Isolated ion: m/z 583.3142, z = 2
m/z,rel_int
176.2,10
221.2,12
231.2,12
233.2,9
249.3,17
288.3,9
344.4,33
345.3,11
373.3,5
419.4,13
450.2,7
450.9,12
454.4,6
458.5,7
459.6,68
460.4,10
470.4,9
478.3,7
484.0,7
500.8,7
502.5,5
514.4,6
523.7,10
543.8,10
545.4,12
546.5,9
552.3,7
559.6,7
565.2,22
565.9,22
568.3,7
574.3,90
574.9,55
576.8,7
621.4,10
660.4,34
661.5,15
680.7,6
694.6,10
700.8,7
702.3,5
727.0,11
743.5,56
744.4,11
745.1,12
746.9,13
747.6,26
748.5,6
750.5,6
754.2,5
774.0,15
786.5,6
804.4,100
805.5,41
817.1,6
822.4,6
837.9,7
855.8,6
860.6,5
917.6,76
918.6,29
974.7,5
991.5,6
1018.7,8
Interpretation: FTIGSDSGILR (0.99)
Calculated mass: 1164.6139 Da
Error: -0.0 ppm
Explained intensity: 59%
Bonds covered: 9 of 10
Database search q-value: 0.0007
Measured neutral mass: 1164.614 Da
Assignments:
* 288.3 = y2
* 458.5 = y4
* 545.4 = y5
* 660.4 = y6
* 747.6 = y7
* 804.4 = y8
* 917.6 = y9
* 459.6 = y9^2
* 1018.7 = y10
* 249.3 = b2
* 419.4 = b4
* 621.4 = b6
* 991.5 = b10
* 786.5 = y8-18
* 231.2 = b2-18
* 344.4 = b3-18
* 860.6 = b9-18
* 221.2 = a2
* 478.3 = a5
* 574.3 = precursor-18^2
* 661.5 = y6 M+1
* 748.5 = y7 M+1
* 805.5 = y8 M+1
* 918.6 = y9 M+1

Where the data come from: Organisms in this study: Bathymodiolus thermophilus and Bathymodiolus azoricus. Recorded for this sample: material: gill tissue. The protease here was trypsin. Fragments were measured at unit resolution, so match them within 0.5 m/z.